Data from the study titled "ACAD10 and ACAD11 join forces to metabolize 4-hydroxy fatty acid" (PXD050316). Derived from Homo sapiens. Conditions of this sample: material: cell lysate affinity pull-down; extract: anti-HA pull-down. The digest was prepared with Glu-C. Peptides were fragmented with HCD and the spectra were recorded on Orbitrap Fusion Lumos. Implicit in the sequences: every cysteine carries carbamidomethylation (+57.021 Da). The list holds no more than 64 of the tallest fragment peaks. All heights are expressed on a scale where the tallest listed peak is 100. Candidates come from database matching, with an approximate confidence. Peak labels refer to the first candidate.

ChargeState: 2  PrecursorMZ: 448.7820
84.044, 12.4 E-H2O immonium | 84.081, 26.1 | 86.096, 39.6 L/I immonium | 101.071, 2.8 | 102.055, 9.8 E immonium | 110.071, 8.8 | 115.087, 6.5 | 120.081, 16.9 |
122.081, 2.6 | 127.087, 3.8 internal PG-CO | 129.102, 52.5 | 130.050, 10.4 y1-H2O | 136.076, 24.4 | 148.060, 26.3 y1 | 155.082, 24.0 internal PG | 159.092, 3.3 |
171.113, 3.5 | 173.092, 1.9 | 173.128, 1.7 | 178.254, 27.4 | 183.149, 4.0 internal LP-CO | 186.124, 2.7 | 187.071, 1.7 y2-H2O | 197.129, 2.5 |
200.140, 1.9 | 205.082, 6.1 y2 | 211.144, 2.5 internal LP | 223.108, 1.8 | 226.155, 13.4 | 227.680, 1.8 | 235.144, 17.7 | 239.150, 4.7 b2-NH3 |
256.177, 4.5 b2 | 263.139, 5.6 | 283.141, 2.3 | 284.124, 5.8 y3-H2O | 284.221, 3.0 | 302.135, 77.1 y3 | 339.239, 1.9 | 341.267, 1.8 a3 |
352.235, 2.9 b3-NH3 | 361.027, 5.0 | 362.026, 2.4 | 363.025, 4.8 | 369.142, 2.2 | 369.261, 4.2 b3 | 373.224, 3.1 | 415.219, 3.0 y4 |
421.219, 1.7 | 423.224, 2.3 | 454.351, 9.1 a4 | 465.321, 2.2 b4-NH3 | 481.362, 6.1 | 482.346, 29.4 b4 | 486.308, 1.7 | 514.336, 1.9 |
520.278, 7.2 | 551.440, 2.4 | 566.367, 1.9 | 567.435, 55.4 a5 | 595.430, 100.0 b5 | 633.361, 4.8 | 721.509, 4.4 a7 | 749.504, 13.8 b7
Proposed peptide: VRLLLPGE [0.99]
Precursor error: +0.4 ppm; Cleavages seen: 6 of 7; Specificity: one end was not made by the enzyme; Order taken from the database: V1-R2